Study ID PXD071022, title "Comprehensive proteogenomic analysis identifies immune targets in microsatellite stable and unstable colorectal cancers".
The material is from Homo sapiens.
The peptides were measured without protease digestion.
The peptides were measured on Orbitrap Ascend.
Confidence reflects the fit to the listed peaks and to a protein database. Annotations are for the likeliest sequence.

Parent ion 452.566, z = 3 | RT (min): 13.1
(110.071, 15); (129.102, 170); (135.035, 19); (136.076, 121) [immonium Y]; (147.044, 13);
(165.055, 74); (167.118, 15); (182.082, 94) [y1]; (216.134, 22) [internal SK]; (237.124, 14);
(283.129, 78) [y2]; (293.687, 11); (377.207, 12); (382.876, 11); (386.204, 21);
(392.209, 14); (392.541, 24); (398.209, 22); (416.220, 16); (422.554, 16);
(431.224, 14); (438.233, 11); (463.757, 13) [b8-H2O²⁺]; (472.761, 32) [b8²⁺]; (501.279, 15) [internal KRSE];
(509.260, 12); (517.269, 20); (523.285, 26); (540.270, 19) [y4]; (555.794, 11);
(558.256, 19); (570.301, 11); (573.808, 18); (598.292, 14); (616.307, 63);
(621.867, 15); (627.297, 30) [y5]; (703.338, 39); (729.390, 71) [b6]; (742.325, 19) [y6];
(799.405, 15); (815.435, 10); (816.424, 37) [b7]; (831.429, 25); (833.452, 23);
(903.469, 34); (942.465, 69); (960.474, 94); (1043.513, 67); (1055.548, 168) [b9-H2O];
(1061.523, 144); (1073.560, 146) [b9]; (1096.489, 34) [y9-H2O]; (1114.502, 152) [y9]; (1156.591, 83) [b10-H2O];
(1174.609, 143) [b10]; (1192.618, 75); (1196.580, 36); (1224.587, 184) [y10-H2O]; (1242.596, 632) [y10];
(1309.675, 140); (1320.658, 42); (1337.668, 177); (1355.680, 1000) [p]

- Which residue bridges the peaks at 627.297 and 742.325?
  With a residue mass of 115.027, aspartate (D) matches the gap of 115.028.

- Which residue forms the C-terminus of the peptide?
  Tyrosine, symbol Y.

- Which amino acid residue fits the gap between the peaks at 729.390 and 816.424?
  Gap of 87.034 observed, consistent with residue mass 87.032 for serine (S).

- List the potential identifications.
  IKRSEDSKETY (0.99)